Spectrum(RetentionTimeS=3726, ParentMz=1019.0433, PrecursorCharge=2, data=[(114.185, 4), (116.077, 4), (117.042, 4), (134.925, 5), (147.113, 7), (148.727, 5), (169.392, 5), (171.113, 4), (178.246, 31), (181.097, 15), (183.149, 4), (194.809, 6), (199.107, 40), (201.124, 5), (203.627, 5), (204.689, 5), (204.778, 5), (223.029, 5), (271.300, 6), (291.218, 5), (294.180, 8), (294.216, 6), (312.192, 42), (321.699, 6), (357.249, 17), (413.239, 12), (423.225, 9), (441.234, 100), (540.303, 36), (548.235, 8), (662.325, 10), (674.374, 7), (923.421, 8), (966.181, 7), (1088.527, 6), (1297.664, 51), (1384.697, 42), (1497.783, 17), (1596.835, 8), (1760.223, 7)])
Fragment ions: y1 = 147.11, y3 = 357.25, y6 = 674.37, y11 = 1297.66, y12 = 1384.70, y13 = 1497.78, b2 = 199.11, b3 = 312.19, b4 = 441.23, b5 = 540.30, b2-18 = 181.10, b3-18 = 294.18, b4-18 = 423.23, a2 = 171.11, a4 = 413.24, internal LS = 201.12
Sequence: (ac)-VGIEVLSPIYSYTSEPIK
P(correct): 85%
Close rivals: anything else, probability 15%
Modifications: acetylation on the N-terminus | Theoretical neutral mass: 2036.0718 Da | Mass error: +0.1 ppm | Backbone bonds with an ion: 9 of 17 | Measured neutral mass: 2036.072 Da | Residues the ladder does not order: V1-G2, P8-Y12, T13-E15, P16-I17

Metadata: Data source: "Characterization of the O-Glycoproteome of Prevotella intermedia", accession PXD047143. The sample derives from Prevotella intermedia ATCC 25611 = DSM 20706. Recorded for this sample: strain: ATCC 25611. The proteins were cleaved with trypsin. Mass spectrometer used: Orbitrap Fusion Lumos.